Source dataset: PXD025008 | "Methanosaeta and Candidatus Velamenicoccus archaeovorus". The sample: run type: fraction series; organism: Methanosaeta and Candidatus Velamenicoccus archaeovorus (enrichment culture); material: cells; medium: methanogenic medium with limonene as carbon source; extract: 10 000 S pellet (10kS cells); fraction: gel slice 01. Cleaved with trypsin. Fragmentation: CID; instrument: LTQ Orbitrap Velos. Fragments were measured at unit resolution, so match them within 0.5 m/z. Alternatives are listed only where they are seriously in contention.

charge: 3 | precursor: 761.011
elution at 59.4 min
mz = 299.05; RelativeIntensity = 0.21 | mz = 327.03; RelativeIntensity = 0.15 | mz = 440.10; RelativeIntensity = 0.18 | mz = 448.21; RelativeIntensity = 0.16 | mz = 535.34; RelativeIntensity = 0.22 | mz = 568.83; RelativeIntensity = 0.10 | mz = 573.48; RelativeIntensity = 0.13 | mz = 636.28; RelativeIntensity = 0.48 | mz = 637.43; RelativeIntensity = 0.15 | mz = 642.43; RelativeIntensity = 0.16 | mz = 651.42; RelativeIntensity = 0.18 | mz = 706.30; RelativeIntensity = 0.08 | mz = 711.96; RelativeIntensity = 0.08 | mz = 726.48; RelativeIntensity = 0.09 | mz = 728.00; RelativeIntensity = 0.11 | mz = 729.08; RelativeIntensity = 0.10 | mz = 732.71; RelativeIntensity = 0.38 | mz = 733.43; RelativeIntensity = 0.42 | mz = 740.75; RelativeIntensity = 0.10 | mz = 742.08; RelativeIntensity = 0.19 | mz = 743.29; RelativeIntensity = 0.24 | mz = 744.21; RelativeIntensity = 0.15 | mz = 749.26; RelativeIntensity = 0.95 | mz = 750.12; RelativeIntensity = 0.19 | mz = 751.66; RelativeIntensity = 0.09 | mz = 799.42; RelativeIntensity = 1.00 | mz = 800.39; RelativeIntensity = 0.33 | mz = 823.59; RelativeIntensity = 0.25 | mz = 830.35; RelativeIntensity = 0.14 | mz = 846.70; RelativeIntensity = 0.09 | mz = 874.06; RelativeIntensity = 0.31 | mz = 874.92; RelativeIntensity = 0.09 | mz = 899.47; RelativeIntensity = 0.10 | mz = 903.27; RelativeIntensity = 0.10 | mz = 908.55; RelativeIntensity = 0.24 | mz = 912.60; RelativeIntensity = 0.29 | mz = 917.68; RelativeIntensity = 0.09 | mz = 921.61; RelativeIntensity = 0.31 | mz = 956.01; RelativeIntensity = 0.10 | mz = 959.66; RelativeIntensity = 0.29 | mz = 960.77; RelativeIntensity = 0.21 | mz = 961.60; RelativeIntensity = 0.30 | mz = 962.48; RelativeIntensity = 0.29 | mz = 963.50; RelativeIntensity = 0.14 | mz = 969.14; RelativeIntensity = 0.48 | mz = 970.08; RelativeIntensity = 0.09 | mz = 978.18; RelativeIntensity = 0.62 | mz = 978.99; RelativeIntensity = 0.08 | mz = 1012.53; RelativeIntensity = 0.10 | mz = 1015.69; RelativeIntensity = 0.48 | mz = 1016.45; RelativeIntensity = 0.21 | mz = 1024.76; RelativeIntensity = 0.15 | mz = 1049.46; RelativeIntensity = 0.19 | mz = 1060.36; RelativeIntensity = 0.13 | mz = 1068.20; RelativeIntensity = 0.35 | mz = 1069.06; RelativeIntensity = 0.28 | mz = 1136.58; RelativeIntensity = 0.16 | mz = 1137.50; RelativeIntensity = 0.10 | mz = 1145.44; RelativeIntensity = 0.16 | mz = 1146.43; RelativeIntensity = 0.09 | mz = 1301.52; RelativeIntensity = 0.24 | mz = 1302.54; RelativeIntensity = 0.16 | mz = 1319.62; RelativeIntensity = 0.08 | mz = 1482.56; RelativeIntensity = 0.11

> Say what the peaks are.
a2 = 299.05; b2 = 327.03; b3 = 440.10; y4 = 448.21; y5 = 535.34; y10²⁺ = 568.83; b9²⁺ = 573.48; y6 = 636.28; y6 isotope = 637.43; b11-H2O²⁺ = 651.42; y12²⁺ = 726.48; b12-H2O²⁺ = 732.71; b12²⁺ = 742.08; y7 = 799.42; y7 isotope = 800.39; b13²⁺ = 823.59; b7 = 830.35; b14²⁺ = 874.06; b15-H2O²⁺ = 908.55; y16-H2O²⁺ = 912.60; b15²⁺ = 917.68; y16²⁺ = 921.61; y8 = 962.48; y8 isotope = 963.50; y17-H2O²⁺ = 969.14; y17²⁺ = 978.18; b17-H2O²⁺ = 1015.69; b17²⁺ = 1024.76; y9 = 1049.46; b18²⁺ = 1068.20; y10 = 1136.58; y10 isotope = 1137.50; b9 = 1145.44; b9 isotope = 1146.43; b11-H2O = 1301.52; b11-H2O isotope = 1302.54; b11 = 1319.62; b12 = 1482.56

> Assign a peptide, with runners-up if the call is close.
YYISSDTWESSYYTSTLSK [99%]

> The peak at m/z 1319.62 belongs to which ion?
It is b11 at m/z 1319.62: the first 11 residues (YYISSDTWESS), charge 1+.

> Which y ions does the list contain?
y4, y5, y6, y7, y8, y9, y10, y12, y16 and y17.

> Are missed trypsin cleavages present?
Count: 0.